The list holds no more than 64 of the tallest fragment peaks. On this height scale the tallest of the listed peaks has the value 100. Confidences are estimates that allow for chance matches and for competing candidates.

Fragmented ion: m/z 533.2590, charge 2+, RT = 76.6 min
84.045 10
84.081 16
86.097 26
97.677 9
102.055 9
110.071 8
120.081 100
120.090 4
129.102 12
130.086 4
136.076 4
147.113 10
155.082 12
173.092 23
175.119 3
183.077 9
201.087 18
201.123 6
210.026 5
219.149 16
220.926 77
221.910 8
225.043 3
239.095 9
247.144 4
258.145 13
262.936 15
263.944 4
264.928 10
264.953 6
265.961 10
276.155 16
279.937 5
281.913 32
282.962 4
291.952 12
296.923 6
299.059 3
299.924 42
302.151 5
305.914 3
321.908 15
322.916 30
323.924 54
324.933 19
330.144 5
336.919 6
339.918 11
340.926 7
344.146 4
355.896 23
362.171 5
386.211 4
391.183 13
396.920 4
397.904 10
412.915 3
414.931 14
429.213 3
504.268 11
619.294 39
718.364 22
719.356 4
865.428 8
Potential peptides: {"EAFVDIDEK": "almost certain"}
Modifications: none; Elemental formula: C47H72N10O18; Theoretical neutral mass: 1064.5026 Da; Precursor error: +0.8 ppm; Explained intensity: 42%; Bond coverage: 7 of 8; Protein match: G domain-containing protein (LtaPh_3551800, A0A640KTU8); Residues: 41-49; Organism: Leishmania tarentolae; Neutral mass: 1064.503 Da; Residues the ladder does not order: E1-A2
Peak assignments: 84.045 is imm E-H2O; 84.081 is imm K-NH3; 86.097 is imm L/I; 102.055 is a1; 120.081 is imm F; 129.102 is y1-H2O; 130.086 is y1-NH3; 147.113 is y1; 173.092 is a2; 183.077 is b2-H2O; 201.087 is b2; 258.145 is y2-H2O; 276.155 is y2; 330.144 is b3-H2O; 344.146 is internal DID; 362.171 is internal FVD; 391.183 is y3; 429.213 is b4-H2O; 504.268 is y4; 619.294 is y5; 718.364 is y6; 865.428 is y7

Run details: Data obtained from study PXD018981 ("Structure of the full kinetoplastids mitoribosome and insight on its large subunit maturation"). Organisms in this study: Leishmania tarentolae and Trypanosoma cruzi cruzi. The enzyme used for digestion was trypsin. Instrument and fragmentation method: Q Exactive, HCD.